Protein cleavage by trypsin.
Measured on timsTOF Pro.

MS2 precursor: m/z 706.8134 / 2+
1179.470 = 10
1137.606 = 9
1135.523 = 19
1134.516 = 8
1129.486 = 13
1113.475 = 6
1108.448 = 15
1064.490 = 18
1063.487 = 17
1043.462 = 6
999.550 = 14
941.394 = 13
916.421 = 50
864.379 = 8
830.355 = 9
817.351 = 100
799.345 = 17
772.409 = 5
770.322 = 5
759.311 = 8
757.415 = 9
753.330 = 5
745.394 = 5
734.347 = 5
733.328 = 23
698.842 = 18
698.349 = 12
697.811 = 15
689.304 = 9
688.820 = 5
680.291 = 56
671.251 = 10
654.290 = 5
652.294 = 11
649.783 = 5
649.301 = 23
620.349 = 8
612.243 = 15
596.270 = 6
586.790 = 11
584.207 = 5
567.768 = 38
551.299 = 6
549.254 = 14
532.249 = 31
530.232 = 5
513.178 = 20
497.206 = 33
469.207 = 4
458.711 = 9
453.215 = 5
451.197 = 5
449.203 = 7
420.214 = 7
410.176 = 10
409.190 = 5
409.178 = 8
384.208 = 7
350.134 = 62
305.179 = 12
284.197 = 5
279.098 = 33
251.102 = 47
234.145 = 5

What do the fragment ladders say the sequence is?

With a charge of 2+, the precursor at m/z 706.8134 amounts to 1411.612 Da as a neutral molecule.

y series, read from the C-terminus, starting from water plus a proton (19.018):
y2 234.145: +215.127 = possibly K + S (order not shown)
y3 305.179: +71.034 = A
y4 420.214: +115.035 = D
y5 549.254: +129.040 = E
y6 680.291: +131.037 = M
y7 817.351: +137.060 = H
y8 916.421: +99.070 = V
y9 1063.487: +147.066 = F
y10 1134.516: +71.029 = A
Last y ion to MH+: 278.10 = possibly D + Y, or F + M (order not shown)

b-ion ladder, read starting at the N-terminus, from a single proton (1.007):
b2 279.098: +278.091 = possibly D + Y, or F + M, or M + M(+15.99) (order not shown)
b3 350.134: +71.036 = A
b4 497.206: +147.072 = F
b5 596.270: +99.064 = V
b6 733.328: +137.058 = H
b7 864.379: +131.051 = M
b9 1108.448: +244.069 = possibly D + E, or M(+15.99) + P (order not shown)
b10 1179.470: +71.022 = A
Between the last b ion and the whole peptide (MH+ - H2O): 215.14 = possibly K + S (order not shown)

Together the steps give [gap 278.091]AFVHMEDA[gap 215.127], with each open stretch written as its mass.

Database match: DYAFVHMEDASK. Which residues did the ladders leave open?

DY weighs 278.090, for the gap of 278.091.
SK weighs 215.127, for the gap of 215.127.
The peptide's calculated mass is 1411.608 Da.

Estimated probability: 99%
Peak annotations:
234.145,y2
251.102,a2
279.098,b2
305.179,y3
350.134,b3
409.178,y7++
420.214,y4
458.711,y8++
469.207,a4
497.206,b4
513.178,int HMED
532.249,y9++
549.254,y5
567.768,y10++
596.270,b5
649.301,y11++
680.291,y6
697.811,precursor-H2O++
733.328,b6
799.345,y7-H2O
817.351,y7
864.379,b7
916.421,y8
1063.487,y9
1064.490,y9 isotope
1108.448,b9
1134.516,y10
1179.470,b10